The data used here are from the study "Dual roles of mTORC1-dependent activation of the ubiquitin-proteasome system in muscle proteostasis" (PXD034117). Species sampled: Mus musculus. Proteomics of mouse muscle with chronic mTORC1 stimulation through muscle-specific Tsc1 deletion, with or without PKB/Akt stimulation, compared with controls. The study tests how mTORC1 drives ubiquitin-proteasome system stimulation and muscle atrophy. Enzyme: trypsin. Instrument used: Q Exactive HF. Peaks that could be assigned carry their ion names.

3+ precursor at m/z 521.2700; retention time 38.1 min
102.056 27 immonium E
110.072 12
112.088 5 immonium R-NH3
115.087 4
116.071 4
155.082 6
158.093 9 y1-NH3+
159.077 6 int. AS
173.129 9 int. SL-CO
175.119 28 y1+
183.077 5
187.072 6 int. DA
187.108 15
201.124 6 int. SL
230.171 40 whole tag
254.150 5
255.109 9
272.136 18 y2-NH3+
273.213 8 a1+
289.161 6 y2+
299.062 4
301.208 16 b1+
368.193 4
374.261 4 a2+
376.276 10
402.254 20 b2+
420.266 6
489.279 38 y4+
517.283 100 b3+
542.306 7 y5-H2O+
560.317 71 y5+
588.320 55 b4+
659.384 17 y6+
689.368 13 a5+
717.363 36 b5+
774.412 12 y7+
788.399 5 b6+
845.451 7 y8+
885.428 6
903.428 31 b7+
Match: [TMT6plex]-ATDAEADVASLNR (90%)
Formula: C61[13C]4H109N18[15N]O25
Calculated monoisotopic mass: 1560.7947 Da
Precursor mass error: -4.1 ppm
Share of listed intensity explained: 87%
Backbone bonds with an ion: 11 of 12
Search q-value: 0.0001
Order not shown by the fragments: S10-L11